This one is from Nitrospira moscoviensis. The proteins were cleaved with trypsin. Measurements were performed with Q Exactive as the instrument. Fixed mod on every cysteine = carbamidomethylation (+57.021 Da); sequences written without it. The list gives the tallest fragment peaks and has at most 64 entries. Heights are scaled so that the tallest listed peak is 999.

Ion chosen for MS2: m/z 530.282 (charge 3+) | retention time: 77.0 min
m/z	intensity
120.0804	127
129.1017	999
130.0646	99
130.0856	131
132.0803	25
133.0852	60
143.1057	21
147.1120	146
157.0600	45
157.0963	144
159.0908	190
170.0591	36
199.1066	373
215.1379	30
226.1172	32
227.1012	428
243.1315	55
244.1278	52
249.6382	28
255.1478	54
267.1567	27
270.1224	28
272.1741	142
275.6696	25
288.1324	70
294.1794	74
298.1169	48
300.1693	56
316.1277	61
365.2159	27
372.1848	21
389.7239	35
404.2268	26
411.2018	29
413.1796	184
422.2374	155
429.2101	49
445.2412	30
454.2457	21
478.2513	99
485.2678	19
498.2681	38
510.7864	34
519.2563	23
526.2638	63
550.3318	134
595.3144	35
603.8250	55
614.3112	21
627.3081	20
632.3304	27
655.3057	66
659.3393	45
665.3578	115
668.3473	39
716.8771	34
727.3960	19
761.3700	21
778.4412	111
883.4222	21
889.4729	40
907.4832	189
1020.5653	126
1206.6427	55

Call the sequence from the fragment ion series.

The precursor is at m/z 530.282, its charge is 3+, and its neutral mass is 1587.824 Da.

y ladder, read from the C-terminal end, beginning with water plus a proton (19.018):
y1 147.1120: +128.0942 = K
y2 294.1794: +147.0674 = F
y3 365.2159: +71.0365 = A
y4 422.2374: +57.0215 = G
y5 550.3318: +128.0944 = K
y6 665.3578: +115.0260 = D
y7 778.4412: +113.0834 = L/I
y8 907.4832: +129.0420 = E
y9 1020.5653: +113.0821 = L/I
y10 1206.6427: +186.0774 = W
From: last y ion; to: whole peptide (MH+); difference: 382.19 = a stretch that the mass alone does not identify

Reading, N- to C-terminus: {382.19}WLELDKGAFK (unresolved stretches are given as masses). Mass does not tell L from I, so L stands for either.

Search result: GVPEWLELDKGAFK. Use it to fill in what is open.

GVPE weighs 382.185, for the gap of 382.19.
Its calculated mass is 1587.830 Da, and the precursor gives 1587.824.

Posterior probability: 0.99
Assigned peaks:
* 120.0804 = immonium F
* 129.1017 = a2
* 130.0856 = y1-NH3
* 147.1120 = y1
* 157.0963 = b2
* 159.0908 = immonium W
* 199.1066 = internal-PE-CO
* 215.1379 = internal-LE-CO
* 227.1012 = internal-PE
* 243.1315 = internal-LE
* 244.1278 = internal-DK
* 267.1567 = y5-NH3(2+)
* 272.1741 = internal-WL-CO
* 275.6696 = y5(2+)
* 288.1324 = internal-EW-CO
* 294.1794 = y2
* 298.1169 = internal-EW-H2O
* 300.1693 = internal-WL
* 316.1277 = internal-EW
* 365.2159 = y3
* 372.1848 = internal-DKGA
* 389.7239 = y7(2+)
* 404.2268 = y4-H2O
* 411.2018 = internal-EWL-H2O
* 413.1796 = internal-PEW
* 422.2374 = y4
* 429.2101 = internal-EWL
* 445.2412 = y8-H2O(2+)
* 454.2457 = y8(2+)
* 478.2513 = y12(3+)
* 510.7864 = y9(2+)
* 526.2638 = internal-PEWL
* 550.3318 = y5
* 595.3144 = y10-NH3(2+)
* 603.8250 = y10(2+)
* 655.3057 = internal-PEWLE
* 659.3393 = y11-H2O(2+)
* 665.3578 = y6
* 668.3473 = y11(2+)
* 716.8771 = y12(2+)
* 778.4412 = y7
* 889.4729 = y8-H2O
* 907.4832 = y8
* 1020.5653 = y9
* 1206.6427 = y10